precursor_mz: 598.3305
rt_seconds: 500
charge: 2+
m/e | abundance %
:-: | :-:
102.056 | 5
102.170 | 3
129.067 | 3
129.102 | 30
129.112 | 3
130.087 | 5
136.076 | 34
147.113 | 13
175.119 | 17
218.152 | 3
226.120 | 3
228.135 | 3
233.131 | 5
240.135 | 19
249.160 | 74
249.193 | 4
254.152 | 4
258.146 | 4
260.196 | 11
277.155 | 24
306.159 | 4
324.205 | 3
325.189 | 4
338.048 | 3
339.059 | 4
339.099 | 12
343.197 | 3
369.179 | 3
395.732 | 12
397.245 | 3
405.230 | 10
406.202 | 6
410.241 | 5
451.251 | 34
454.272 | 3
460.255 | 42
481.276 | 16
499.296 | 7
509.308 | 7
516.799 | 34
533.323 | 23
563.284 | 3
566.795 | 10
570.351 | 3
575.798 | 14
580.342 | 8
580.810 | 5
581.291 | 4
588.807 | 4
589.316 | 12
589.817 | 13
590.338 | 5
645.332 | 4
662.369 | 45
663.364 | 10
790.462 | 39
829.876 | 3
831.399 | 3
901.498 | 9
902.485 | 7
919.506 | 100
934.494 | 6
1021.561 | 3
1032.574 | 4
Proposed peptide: YIEKEKVMR [high, 99%]
Matched intensity: 69% | Cleavages seen: 8 of 8 | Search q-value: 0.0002 | Precursor neutral mass: 1194.646 Da
Interpreted peaks: 102.056 is imm. E, 129.112 is imm. R, 136.076 is imm. Y, 175.119 is y(1), 240.135 is int EK-H2O, 249.160 is a(2), 258.146 is int EK, 277.155 is b(2), 306.159 is y(2), 395.732 is y(6)²⁺, 405.230 is y(3), 406.202 is b(3), 451.251 is y(7)-H2O²⁺, 460.255 is y(7)²⁺, 516.799 is y(8)²⁺, 533.323 is y(4), 589.817 is precursor-NH3²⁺, 645.332 is b(5)-H2O, 662.369 is y(5), 790.462 is y(6), 901.498 is y(7)-H2O, 902.485 is y(7)-NH3, 919.506 is y(7)

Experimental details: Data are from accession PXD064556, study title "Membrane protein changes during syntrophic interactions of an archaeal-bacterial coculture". The study covers Nitratidesulfovibrio vulgaris str. Hildenborough and Methanococcus maripaludis S2. Sample details: treatment: monoculture; material: whole cells; medium: CCMA medium, anaerobic, 37 °C; time: stationary phase. Digested with trypsin. MS2 spectra: HCD, acquired on Orbitrap Exploris 480.